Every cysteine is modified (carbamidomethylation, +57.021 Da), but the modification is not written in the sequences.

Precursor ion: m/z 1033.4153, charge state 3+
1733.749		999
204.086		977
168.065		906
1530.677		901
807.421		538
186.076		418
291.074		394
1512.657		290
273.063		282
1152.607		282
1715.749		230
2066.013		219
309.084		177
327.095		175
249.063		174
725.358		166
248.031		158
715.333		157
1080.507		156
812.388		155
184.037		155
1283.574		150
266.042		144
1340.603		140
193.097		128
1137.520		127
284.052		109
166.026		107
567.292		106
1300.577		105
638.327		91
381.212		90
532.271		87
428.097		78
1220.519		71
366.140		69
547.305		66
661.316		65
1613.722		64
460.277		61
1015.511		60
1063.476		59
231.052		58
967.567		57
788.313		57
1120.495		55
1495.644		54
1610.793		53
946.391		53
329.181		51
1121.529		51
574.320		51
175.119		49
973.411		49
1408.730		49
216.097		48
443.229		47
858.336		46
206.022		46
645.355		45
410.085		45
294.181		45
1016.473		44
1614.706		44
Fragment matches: 294.181 -> y(2) +FK, 381.212 -> y(3) +S, 567.292 -> y(4) +W, 638.327 -> y(5) +A, 725.358 -> y(6) +S, 812.388 -> y(7) +S, 1080.507 -> y(10) +PGN, 1137.520 -> y(11) +G, 1300.577 -> y(12) +Y, 1063.476 -> y(10)-NH3, 1120.495 -> y(11)-NH3, 1283.574 -> y(12)-NH3, 788.313 -> b(8)-H2O, 946.391 -> b(10)-H2O, 168.065 -> HexNAc-2H2O oxonium, 186.076 -> HexNAc-H2O oxonium, 204.086 -> HexNAc oxonium, 366.140 -> HexHexNAc oxonium, 1530.677 -> Y0, 1733.749 -> Y1
Candidate sequences:
1. ETYGPGNSSAWSFK with an N-glycan of about 1566 Da, composition not settled, taking the precursor as the M+2 isotope peak (confidence 90%)

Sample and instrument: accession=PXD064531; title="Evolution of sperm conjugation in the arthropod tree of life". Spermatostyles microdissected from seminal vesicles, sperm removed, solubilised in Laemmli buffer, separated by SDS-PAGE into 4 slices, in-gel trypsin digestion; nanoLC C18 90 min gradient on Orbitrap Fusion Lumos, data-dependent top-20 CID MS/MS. Conditions of this sample: organism: Cuerna striata; material: spermatostyles (pooled from several males); extract: SDS-PAGE gel slice, in-gel tryptic digest; fraction: gel slice 3. Digestion: trypsin. Data were collected on Orbitrap Fusion Lumos.